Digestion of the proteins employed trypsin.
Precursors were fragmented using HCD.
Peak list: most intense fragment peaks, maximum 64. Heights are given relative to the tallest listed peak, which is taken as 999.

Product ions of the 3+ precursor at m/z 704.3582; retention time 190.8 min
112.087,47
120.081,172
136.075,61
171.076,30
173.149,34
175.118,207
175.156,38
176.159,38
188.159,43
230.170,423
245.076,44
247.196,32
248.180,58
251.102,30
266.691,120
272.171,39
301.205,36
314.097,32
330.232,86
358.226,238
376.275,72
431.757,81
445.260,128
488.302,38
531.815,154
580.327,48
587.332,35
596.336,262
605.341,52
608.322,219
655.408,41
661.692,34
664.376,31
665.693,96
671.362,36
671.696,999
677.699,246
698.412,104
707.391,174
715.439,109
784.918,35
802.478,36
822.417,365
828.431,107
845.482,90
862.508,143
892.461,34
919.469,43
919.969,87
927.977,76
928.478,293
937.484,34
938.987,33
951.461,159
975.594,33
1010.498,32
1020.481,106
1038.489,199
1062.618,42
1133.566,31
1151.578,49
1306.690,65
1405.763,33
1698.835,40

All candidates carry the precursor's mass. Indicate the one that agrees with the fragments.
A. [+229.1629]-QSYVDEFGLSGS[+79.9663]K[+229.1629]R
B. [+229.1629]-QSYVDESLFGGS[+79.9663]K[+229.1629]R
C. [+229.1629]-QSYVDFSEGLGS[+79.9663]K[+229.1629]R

B, sequence [+229.1629]-QSYVDESLFGGS[+79.9663]K[+229.1629]R. Matched fragment ions of the b and y series: 8 for A, 10 for B and 7 for C.

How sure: 0.99
Interpreted peaks: 175.12 (y1+); 266.69 (y2++); 358.23 (b1+); 445.26 (b2+); 608.32 (b3+); 707.39 (b4+); 822.42 (b5+); 951.46 (b6+); 1038.49 (b7+); 1151.58 (b8+); 301.21 (y3-H3PO4++); 715.44 (y5-H3PO4+); 862.51 (y6-H3PO4+); 431.76 (y6-H3PO4++); 975.59 (y7-H3PO4+); 488.30 (y7-H3PO4++); 1062.62 (y8-H3PO4+); 531.82 (y8-H3PO4++); 596.34 (y9-H3PO4++); 1306.69 (y10-H3PO4+); 1405.76 (y11-H3PO4+); 784.92 (y12-H3PO4++); 828.43 (y13-H3PO4++); 1020.48 (b7-H2O+); 1133.57 (b8-H2O+); 330.23 (a1+); 580.33 (a3+); 1010.50 (a7+); 671.70 (prec-H3PO4+++); 245.08 (internal DE); 251.10 (internal SY); 112.09 (imm. R-NH3); 120.08 (imm. F); 136.08 (imm. Y); 230.17 (cleaved tag)